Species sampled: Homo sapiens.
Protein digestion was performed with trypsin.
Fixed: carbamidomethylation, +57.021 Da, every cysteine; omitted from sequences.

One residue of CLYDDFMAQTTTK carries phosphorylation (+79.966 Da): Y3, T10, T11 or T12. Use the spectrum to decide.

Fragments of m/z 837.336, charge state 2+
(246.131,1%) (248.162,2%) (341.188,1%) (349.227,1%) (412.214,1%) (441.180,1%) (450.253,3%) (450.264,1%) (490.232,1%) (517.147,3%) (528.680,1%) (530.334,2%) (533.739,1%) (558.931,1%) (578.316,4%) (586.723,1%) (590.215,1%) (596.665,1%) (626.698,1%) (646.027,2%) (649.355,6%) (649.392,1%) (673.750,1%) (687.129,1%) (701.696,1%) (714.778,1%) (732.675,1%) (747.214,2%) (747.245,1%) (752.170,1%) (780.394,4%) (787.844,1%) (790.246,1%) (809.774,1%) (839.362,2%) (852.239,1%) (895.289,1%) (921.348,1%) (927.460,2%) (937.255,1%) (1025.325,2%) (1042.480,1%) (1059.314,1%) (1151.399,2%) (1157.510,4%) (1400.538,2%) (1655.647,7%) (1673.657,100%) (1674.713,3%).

The modification must be on Y3, not on T10, to fit y(6) at 649.355, y(7) at 780.394 and y(10) at 1157.510. Fits Y3, not T11: y(6) at 649.355, y(7) at 780.394 and y(10) at 1157.510. Y3, not T12, is consistent with y(6) at 649.355, y(7) at 780.394 and y(10) at 1157.510. The modified residue is Y3: CLY[+79.9663]DDFMAQTTTK.

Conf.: secure
Marked peaks: 1673.657 precursor, 649.355 y(6), 1157.510 y(10), 780.394 y(7), 578.316 y(5), 450.253 y(4), 517.147 b(3), 747.214 b(5), 927.460 y(8), 1025.325 b(7), 248.162 y(2), 1400.538 y(11), 1042.480 y(9), 246.131 a(2)